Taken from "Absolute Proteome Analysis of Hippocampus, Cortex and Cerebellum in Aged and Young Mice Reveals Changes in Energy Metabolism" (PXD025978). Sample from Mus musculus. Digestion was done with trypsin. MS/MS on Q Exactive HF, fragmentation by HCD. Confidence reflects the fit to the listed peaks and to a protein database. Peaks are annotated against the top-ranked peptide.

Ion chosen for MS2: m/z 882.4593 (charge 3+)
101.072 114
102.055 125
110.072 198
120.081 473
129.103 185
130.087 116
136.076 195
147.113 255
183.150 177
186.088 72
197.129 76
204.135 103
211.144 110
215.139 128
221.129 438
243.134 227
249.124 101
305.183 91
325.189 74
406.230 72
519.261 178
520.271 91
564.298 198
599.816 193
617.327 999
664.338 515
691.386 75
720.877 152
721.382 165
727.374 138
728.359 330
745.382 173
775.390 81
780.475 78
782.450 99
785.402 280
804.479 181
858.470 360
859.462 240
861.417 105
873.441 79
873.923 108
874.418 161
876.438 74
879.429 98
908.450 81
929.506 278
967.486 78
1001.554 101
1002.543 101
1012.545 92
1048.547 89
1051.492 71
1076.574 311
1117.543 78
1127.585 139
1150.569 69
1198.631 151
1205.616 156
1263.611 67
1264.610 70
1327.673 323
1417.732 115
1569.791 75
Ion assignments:
- 617.33: y6
- 664.34: b12^2
- 120.08: F immonium
- 858.47: y8
- 728.36: y7-NH3
- 1327.67: b12
- 1076.57: y10
- 785.40: b14^2
- 929.51: y9
- 147.11: y1
- 243.13: int. EL
- 564.30: b10^2
- 599.82: b11^2
- 129.10: y1-H2O
- 183.15: a2
- 745.38: y7
- 721.38: b13^2 isotope
- 874.42: y16-NH3^2
- 1205.62: y11
- 720.88: b13^2
- 1198.63: b11
- 1127.59: b10
- 727.37: y7-H2O
- 215.14: int. EL-CO
- 102.06: E immonium
- 130.09: y1-NH3
- 101.07: Q immonium
- 211.14: b2
- 873.92: y16-H2O^2
- 204.14: y2
- 520.27: y5
- 305.18: y3
- 780.48: b7
- 1569.79: b14
- 325.19: b3
- 406.23: y4
Peptide matches:
* PINVRVTTMDAELEFAIQPNTTGK (99%)
Mods: none
Precursor mass error: +1.1 ppm
Explained intensity: 70%
Cleavages seen: 17 of 23
Observed mass: 2644.356 Da
Order taken from the database: P1-I2, V4-T7, T8-D10